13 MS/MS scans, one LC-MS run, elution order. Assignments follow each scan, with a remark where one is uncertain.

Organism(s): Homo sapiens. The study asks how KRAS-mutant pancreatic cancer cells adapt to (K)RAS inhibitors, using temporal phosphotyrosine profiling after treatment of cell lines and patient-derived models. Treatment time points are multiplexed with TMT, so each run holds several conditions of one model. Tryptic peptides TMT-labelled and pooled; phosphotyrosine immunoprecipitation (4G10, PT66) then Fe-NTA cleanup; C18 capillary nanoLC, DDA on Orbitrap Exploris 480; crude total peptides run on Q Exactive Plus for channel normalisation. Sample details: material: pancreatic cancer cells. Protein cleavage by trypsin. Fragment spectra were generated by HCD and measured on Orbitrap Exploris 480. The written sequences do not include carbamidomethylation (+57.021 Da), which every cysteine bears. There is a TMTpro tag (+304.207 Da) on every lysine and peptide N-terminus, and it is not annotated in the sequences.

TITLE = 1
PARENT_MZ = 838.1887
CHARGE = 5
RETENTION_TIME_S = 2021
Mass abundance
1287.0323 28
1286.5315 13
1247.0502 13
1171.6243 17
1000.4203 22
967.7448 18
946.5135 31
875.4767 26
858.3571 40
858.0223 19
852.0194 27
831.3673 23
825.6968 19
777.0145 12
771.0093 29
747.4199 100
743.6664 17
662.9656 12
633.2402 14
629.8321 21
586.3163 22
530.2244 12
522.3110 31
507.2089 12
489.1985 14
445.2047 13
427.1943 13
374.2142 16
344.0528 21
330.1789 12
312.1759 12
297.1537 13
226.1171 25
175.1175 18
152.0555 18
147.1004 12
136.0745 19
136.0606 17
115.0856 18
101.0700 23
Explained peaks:
101.07  immonium Q
136.07  immonium Y
175.12  y1
226.12  int(PQ)
297.15  int(PQA)
312.18  y2
374.21  y6²⁺
445.20  int(PPYS)
522.31  y4
586.32  y10²⁺
629.83  y11²⁺
747.42  y6
777.01  b18³⁺
858.02  b19³⁺
858.36  b19³⁺+i
875.48  y7
946.51  y8
1171.62  y10
1286.53  b19²⁺
1287.03  b19²⁺+i
Candidate peptides:
1. SSEPVREDSSGM[Oxidation]HHENQTY[Phospho]PPYSPQAQPQPIHR	0.55
2. S[Phospho]SEPVREDSSGM[Oxidation]HHENQTYPPYSPQAQPQPIHR	0.10
3. SS[Phospho]EPVREDSSGM[Oxidation]HHENQTYPPYSPQAQPQPIHR	0.05
4. anything else	0.30
Too few site-determining ions to place the modification firmly.
Precursor neutral mass: 4185.907 Da

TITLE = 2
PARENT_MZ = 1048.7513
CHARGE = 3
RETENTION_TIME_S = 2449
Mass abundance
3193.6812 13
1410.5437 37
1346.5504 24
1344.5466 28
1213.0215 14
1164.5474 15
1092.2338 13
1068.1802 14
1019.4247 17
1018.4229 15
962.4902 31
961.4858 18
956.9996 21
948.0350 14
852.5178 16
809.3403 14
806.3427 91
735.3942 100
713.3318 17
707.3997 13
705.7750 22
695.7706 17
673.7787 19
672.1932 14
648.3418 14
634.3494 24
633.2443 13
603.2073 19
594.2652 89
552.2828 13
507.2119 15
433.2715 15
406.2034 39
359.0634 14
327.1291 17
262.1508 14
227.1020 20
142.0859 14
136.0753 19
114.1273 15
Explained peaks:
136.08  immonium Y
227.10  int(PE)
262.15  y2
327.13  int(PND)
359.06  int(DY[Phospho])
406.20  y4
433.27  b1
594.27  y6
603.21  int(PNDM[Oxidation]E)
634.35  b3
672.19  int(PESDY[Phospho])
695.77  y13-H2O²⁺
707.40  a4
735.39  b4
806.34  y8
961.49  b6
1018.42  y10-CH4SO
1019.42  y10-CH4SO+i
1344.55  y13-CH4SO
Candidate peptides:
1. QNSTPESDY[Phospho]DNTPNDM[Oxidation]EPDGMGSSR	0.75
2. QNSTPESDYDNT[Phospho]PNDM[Oxidation]EPDGMGSSR	0.10
3. QNSTPES[Phospho]DYDNTPNDM[Oxidation]EPDGMGSSR	0.05
Too few site-determining ions to place the modification firmly.
Precursor neutral mass: 3143.232 Da

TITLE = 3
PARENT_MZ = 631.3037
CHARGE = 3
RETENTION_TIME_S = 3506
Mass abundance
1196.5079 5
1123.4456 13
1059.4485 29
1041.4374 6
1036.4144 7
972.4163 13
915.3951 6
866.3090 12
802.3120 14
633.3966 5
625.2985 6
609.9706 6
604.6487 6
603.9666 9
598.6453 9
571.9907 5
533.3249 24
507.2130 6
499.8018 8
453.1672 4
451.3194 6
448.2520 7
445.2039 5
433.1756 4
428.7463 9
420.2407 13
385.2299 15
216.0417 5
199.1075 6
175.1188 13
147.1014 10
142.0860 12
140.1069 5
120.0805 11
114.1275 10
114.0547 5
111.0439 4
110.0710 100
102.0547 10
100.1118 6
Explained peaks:
102.05  immonium E
110.07  immonium H
175.12  y1
216.04  immonium Y(ph)
385.23  b4²⁺
420.24  b1
428.75  b5²⁺
448.25  b6-H2O²⁺
533.32  b2
598.65  parent-H3PO4³⁺
609.97  parent-CH4SO³⁺
625.30  parent-H2O³⁺
802.31  y6-CH4SO
866.31  y6
915.40  y7-CH4SO
972.42  y8-CH4SO
1036.41  y8
1059.45  y9-CH4SO
1123.45  y9
1196.51  y10-CH4SO
Candidate peptides:
1. DIVHSGLAY[Phospho]TM[Oxidation]ER	0.99
Precursor mass error: +1.1 ppm | Bond coverage: 6 of 12 | Precursor neutral mass: 1890.889 Da | Stretches of unproven order: V3-H4, G6-L7, A8-E12

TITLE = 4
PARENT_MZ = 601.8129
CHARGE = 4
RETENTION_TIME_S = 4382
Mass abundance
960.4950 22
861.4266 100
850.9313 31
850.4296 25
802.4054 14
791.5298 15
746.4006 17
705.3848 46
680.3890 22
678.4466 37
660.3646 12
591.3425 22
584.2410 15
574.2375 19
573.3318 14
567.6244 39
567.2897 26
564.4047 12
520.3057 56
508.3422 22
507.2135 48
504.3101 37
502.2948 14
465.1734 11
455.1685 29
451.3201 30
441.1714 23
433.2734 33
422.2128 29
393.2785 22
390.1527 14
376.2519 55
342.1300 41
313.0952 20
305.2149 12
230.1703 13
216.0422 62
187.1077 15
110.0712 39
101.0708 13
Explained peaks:
101.07  immonium Q
110.07  immonium H
216.04  immonium Y(ph)
305.21  tag ion
376.25  b1
451.32  y1
504.31  b2
564.40  y2
567.29  y11³⁺
567.62  y11³⁺+i
573.33  b3-H2O
591.34  b3
678.45  y3
680.39  y9²⁺
705.38  b4
791.53  y4
850.43  y11²⁺
850.93  y11²⁺+i
Candidate peptides:
1. AQSNPY[Phospho]YNGPHLNLK	0.85
2. AQSNPYY[Phospho]NGPHLNLK	0.15
Too few site-determining ions to place the modification firmly.
Precursor mass error: -0.4 ppm | Bond coverage: 9 of 14 | Precursor neutral mass: 2403.222 Da | Stretches of unproven order: P5-Y6, Y7-H11

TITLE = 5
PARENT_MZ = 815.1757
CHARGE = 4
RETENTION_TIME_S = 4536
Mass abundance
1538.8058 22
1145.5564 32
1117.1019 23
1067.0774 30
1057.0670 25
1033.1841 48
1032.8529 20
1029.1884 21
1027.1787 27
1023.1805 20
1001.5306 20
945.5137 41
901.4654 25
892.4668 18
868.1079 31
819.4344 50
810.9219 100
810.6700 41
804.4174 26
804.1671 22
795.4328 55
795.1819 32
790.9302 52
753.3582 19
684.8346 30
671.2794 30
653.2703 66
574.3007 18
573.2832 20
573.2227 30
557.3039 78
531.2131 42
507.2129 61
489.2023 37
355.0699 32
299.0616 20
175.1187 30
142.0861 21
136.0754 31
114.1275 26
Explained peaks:
136.08  immonium Y
175.12  y1
557.30  y5
573.28  y10²⁺
574.30  b11³⁺
684.83  b8²⁺
810.67  parent-H2O⁴⁺
810.92  parent-NH3⁴⁺
819.43  y7
868.11  b19³⁺
945.51  y17²⁺
1001.53  y18-NH3²⁺
1057.07  b15²⁺
1117.10  y20²⁺
1145.56  y10
Candidate peptides:
1. HSPY[Phospho]RTLEPVRPPVVPNDYVPSPTR	0.70
2. HS[Phospho]PYRTLEPVRPPVVPNDYVPSPTR	0.20
Too few site-determining ions to place the modification firmly.
Precursor neutral mass: 3256.674 Da

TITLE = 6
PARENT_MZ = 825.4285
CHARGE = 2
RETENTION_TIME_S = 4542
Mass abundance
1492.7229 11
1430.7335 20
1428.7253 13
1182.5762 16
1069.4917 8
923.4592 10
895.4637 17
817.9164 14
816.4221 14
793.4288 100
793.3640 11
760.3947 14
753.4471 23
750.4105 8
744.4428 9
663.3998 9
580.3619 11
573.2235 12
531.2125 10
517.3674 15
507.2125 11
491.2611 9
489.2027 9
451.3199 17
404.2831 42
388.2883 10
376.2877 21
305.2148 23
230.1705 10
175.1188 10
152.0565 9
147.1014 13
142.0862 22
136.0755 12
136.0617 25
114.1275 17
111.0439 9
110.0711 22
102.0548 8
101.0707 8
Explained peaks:
102.05  immonium E
136.08  immonium Y
305.21  tag ion
376.29  a1
404.28  b1
451.32  y1
517.37  b2
580.36  y2
663.40  y3-CH4SO
760.39  b3
793.43  parent-CH4SO²⁺
816.42  parent-H2O²⁺
895.46  a4
923.46  b4
1069.49  y5-CH4SO
1182.58  y6-CH4SO
Candidate peptides:
1. VLY[Phospho]YM[Oxidation]EK	0.95
Precursor mass error: -0.5 ppm | Bond coverage: 6 of 6 | Precursor neutral mass: 1648.842 Da | Stretches of unproven order: none

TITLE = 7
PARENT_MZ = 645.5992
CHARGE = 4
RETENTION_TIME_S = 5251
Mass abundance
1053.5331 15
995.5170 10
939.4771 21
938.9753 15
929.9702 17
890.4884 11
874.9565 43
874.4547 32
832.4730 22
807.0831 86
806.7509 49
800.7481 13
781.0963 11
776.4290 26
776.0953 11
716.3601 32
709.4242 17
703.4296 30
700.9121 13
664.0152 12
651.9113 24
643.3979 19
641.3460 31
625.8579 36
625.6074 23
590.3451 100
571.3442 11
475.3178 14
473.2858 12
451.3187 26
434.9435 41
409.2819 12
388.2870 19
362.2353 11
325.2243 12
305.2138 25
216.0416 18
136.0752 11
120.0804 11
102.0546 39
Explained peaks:
102.05  immonium E
136.08  immonium Y
216.04  immonium Y(ph)
305.21  tag ion
325.22  y5³⁺
362.24  b1
409.28  y4²⁺
434.94  y8³⁺
451.32  y1
473.29  y9³⁺
475.32  b2
590.35  b3
641.35  parent-NH3⁴⁺
643.40  y8-NH3²⁺
651.91  y8²⁺
664.02  y13³⁺
700.91  y9-NH3²⁺
703.43  b4
709.42  y9²⁺
832.47  b5
874.45  y11²⁺
874.96  y11²⁺+i
929.97  y12-H2O²⁺
938.98  y12²⁺
939.48  y12²⁺+i
995.52  y13²⁺
Candidate peptides:
1. GLDIESY[Phospho]DSLERPLRK	0.98
Precursor mass error: +0.9 ppm | Bond coverage: 10 of 15 | Precursor neutral mass: 2578.368 Da | Stretches of unproven order: S6-Y7, S9-E11, P13-R15

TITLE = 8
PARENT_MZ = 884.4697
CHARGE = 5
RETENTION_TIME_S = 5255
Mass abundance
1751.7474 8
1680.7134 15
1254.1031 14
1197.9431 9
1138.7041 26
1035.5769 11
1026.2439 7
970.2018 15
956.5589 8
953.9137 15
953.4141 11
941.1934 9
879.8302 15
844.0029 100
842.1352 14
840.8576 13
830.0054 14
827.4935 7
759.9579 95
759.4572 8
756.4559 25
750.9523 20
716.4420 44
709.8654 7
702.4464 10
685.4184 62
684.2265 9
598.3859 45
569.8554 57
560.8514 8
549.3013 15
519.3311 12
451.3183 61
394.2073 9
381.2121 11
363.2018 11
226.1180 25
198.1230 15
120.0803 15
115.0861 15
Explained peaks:
120.08  immonium F
198.12  int(PQ-CO)
226.12  int(PQ)
381.21  int(PPVS)
394.21  int(PAPQ)
451.32  y1
519.33  b4²⁺
549.30  int(PPVSPA)
560.85  b5-H2O²⁺
569.86  b5²⁺
598.39  y2
684.23  int(PVY[Phospho]ED)
685.42  y3
716.44  b8²⁺
750.95  b9-H2O²⁺
756.46  y4
759.96  b9²⁺
827.49  y5
842.14  b18³⁺
844.00  b11²⁺
879.83  b19³⁺
941.19  b21³⁺
956.56  b13²⁺
970.20  b22³⁺
1035.58  b24³⁺
1138.70  b5
1197.94  b27³⁺
1254.10  y19²⁺
Candidate peptides:
1. AKTQTPPVSPAPQPTEERLPSSPVY[Phospho]EDAASFK	0.95
Precursor mass error: +2.1 ppm | Bond coverage: 16 of 31 | Precursor neutral mass: 4417.312 Da | Stretches of unproven order: A1-Q4, P6-V8, P10-A11, P12-Q13, P14-R18, P20-S21, P23-V24, Y25-D27

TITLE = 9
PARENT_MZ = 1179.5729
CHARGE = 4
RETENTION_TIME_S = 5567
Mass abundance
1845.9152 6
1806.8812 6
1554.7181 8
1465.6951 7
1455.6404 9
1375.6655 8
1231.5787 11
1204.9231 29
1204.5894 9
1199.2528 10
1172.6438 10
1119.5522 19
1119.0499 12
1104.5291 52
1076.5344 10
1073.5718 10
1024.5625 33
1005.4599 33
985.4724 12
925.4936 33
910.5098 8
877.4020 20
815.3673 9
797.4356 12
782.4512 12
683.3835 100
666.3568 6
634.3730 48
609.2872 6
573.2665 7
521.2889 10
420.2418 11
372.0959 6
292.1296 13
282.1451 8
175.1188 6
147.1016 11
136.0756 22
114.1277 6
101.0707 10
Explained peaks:
101.07  immonium Q
136.08  immonium Y
175.12  y1
282.15  int(PPS)
292.13  int(YQ)
372.10  int(Y[Phospho]Q)
420.24  b1
521.29  b2
573.27  int(PPSYQ)
634.37  b3
666.36  y6-NH3
683.38  y6
782.45  y7
877.40  b4
910.51  y8
1005.46  b5
1073.57  y9
1076.53  a6
1104.53  b6
1119.05  y20²⁺
1119.55  y20²⁺+i
1172.64  y10
1204.59  y32³⁺
1204.92  y32³⁺+i
Candidate peptides:
1. DTIY[Phospho]QVPPSYQNQGIYQVPTGHGTQEQEVYQVPPSVQR	0.40
2. DTIYQVPPSY[Phospho]QNQGIYQVPTGHGTQEQEVYQVPPSVQR	0.25
3. DTIYQVPPSYQNQGIY[Phospho]QVPTGHGTQEQEVYQVPPSVQR	0.25
Too few site-determining ions to place the modification firmly.
Precursor neutral mass: 4714.262 Da

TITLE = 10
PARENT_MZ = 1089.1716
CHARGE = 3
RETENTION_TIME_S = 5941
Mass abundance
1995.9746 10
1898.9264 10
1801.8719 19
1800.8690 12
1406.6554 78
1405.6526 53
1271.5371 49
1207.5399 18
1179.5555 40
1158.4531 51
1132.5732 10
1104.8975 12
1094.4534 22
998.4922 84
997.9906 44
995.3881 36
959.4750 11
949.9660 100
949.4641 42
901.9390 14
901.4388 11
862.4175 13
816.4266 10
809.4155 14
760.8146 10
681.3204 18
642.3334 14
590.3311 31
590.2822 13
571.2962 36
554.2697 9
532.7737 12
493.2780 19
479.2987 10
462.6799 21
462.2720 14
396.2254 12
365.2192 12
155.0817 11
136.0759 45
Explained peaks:
136.08  immonium Y
155.08  int(PG)
365.22  int(PPGL)
396.23  int(PGLQ)
462.27  int(PPPGL)
493.28  int(PPGLQ)
554.27  y5-NH3
571.30  y5
590.28  y11²⁺
590.33  int(PPPGLQ)
642.33  y6
681.32  b4
862.42  y8
949.46  y18²⁺
995.39  b6
997.99  y19²⁺
998.49  y19²⁺+i
1094.45  b7-CH4SO
1158.45  b7
1179.56  y11
1207.54  b8-CH4SO
1271.54  b8
1405.65  y13
1406.66  y13+i
1800.87  y17
1801.87  y17+i
Candidate peptides:
1. GGM[Oxidation]DY[Phospho]AYIPPPGLQPEPGYGYAPNQGR	0.90
Precursor mass error: +0.5 ppm | Bond coverage: 11 of 26 | Precursor neutral mass: 3264.493 Da | Stretches of unproven order: G1-D4, Y5-A6, P11-Q14, P15-E16, P17-Y19, G20-Y21, P23-R27

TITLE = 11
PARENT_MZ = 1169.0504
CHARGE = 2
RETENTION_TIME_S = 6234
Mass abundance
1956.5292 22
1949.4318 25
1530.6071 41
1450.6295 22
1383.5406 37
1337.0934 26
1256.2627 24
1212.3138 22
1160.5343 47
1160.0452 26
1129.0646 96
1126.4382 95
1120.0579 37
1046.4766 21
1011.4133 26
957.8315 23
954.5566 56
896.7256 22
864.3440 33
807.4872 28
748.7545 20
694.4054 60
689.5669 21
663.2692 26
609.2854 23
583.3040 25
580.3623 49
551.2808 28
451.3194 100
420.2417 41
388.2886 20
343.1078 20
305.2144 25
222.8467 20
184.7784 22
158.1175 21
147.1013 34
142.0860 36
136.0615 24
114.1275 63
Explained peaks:
305.21  tag ion
420.24  b1
451.32  y1
580.36  y2
663.27  b2
694.41  y3
807.49  y4
864.34  b4
954.56  y5
1011.41  b5
1120.06  parent-H3PO4²⁺
1126.44  b6
1160.05  parent-H2O²⁺
1160.53  parent-NH3²⁺
1383.54  b8
1530.61  b9
Candidate peptides:
1. DY[Phospho]SNFDQEFLNEK	0.99
Precursor mass error: +0.1 ppm | Bond coverage: 10 of 12 | Precursor neutral mass: 2336.086 Da | Stretches of unproven order: S3-N4, Q7-E8

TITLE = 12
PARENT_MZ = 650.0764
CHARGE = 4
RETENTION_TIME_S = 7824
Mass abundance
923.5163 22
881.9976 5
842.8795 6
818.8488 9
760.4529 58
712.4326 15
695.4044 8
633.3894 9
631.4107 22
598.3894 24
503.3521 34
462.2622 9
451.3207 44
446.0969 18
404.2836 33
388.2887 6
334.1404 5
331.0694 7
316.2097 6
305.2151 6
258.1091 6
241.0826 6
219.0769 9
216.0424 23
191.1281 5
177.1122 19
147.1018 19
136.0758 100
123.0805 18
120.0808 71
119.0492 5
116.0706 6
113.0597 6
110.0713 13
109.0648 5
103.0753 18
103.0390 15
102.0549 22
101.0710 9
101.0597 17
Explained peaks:
101.07  immonium Q
102.05  immonium E
120.08  immonium F
136.08  immonium Y
216.04  immonium Y(ph)
258.11  int(QE)
305.22  tag ion
334.14  int(DAF)
404.28  b1
446.10  int(SDY[Phospho])
451.32  y1
503.35  b2
598.39  y2
631.41  b3
695.40  y3-NH3
712.43  y3
760.45  b4
923.52  b5
Candidate peptides:
1. VVQEYIDAFSDY[Phospho]ANFK	0.90
2. VVQEYIDAFS[Phospho]DYANFK	0.10
Too few site-determining ions to place the modification firmly.
Precursor mass error: +0.7 ppm | Bond coverage: 8 of 15 | Precursor neutral mass: 2596.276 Da | Stretches of unproven order: I6-A13

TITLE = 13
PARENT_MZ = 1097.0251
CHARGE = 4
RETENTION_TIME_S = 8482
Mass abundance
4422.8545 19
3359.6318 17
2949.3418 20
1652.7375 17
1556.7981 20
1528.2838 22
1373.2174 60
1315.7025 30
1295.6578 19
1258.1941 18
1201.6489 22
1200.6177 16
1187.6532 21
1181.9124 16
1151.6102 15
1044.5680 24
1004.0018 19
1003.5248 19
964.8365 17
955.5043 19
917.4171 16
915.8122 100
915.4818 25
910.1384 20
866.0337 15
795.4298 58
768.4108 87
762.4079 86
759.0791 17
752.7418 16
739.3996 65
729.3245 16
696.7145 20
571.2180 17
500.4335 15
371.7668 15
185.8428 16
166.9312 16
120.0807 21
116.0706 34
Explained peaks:
116.07  y1
120.08  immonium F
696.71  b12³⁺
739.40  b13³⁺
768.41  b14³⁺
915.81  b18³⁺
964.84  b19³⁺
1044.57  b12²⁺
1201.65  b15²⁺
1258.19  b16²⁺
1315.70  b17²⁺
1373.22  b18²⁺
1528.28  b20²⁺
Candidate peptides:
1. EKAEERPTFDYLQSVLDDFYTATEGQY[Phospho]QQQP	0.75
2. EKAEERPTFDYLQSVLDDFY[Phospho]TATEGQYQQQP	0.05
3. anything else	0.20
Too few site-determining ions to place the modification firmly.
Precursor neutral mass: 4384.071 Da